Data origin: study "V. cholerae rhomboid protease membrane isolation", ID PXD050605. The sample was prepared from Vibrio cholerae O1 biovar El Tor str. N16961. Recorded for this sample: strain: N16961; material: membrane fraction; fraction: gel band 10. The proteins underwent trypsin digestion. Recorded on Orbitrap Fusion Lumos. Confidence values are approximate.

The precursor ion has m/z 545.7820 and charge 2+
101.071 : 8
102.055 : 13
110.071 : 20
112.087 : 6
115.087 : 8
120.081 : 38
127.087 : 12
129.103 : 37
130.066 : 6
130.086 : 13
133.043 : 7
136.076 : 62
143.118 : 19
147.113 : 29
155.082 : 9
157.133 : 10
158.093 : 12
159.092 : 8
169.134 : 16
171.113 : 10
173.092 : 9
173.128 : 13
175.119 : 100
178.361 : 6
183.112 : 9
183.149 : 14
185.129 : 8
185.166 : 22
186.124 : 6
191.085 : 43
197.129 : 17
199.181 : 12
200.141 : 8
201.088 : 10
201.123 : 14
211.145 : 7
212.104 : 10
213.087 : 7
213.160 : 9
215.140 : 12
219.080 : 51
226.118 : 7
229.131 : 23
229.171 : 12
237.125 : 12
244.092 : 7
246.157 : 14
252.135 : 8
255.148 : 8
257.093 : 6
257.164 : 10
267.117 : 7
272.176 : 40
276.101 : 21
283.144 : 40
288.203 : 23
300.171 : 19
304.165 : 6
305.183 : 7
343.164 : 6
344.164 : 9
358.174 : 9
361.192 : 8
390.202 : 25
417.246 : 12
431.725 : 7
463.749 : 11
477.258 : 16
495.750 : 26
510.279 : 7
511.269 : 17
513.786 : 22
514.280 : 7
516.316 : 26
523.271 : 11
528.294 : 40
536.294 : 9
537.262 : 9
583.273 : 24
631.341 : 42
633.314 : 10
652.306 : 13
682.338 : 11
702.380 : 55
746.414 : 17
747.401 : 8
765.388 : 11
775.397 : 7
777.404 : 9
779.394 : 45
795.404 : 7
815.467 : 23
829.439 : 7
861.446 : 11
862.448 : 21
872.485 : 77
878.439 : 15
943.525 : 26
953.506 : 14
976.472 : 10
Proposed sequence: M(ox)AGLADVEIR [secure]
Modifications: oxidation on M1
Formula: C45H79N13O16S
Mass error: +0.6 ppm
Explained intensity: 33%
Backbone bonds with an ion: 9 of 9
Species: Vibrio cholerae
Measured neutral mass: 1089.549 Da
Order not shown by the fragments: none
Peak labels: {"y1": 175.119, "y8": 872.485, "y6": 702.380, "b2": 219.080, "a2": 191.085, "y5": 631.341, "y4": 516.316, "y9": 943.525, "y7": 815.467, "y2": 288.203, "precursor-CH4SO^2": 513.786, "b3": 276.101, "E immonium": 102.055, "y3": 417.246, "y1-NH3": 158.093, "y9-NH3^2": 463.749, "b3-CH4SO": 212.104, "b2-CH4SO": 155.082, "R-NH3 immonium": 112.087}